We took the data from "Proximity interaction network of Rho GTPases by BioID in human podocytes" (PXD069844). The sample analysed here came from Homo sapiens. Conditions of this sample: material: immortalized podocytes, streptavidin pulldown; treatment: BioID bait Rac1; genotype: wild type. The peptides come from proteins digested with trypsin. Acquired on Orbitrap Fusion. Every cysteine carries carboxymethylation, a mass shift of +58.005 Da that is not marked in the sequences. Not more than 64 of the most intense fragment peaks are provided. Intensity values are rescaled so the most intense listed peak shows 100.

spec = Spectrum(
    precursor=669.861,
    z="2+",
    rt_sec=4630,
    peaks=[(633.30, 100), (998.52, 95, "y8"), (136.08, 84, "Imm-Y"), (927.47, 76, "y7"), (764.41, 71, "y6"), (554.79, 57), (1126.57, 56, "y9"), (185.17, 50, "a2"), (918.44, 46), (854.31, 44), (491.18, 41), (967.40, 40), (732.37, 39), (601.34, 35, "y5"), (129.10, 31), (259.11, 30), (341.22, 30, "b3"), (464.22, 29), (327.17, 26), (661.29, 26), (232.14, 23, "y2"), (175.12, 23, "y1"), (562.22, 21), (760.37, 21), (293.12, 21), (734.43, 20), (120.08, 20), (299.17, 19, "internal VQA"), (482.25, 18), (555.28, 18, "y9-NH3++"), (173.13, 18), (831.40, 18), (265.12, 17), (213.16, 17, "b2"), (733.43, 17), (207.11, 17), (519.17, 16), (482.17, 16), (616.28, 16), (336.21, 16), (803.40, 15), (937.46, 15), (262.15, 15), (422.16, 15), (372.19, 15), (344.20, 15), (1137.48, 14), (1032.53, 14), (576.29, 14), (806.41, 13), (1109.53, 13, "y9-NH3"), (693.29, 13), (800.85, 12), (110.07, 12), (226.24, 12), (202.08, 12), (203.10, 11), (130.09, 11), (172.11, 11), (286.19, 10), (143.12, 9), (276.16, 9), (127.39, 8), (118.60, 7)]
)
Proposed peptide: LVQAYYQQIGR (prob. 99%)
Modifications: none
Molecular formula: C61H95N17O17
Calculated monoisotopic mass: 1337.7092 Da
Matched intensity: 36%
Cleavages seen: 7 of 10
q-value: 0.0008
Species: Homo sapiens
Precursor neutral mass: 1337.707 Da
Order not fixed by the main ion series: L1-V2, Q7-I9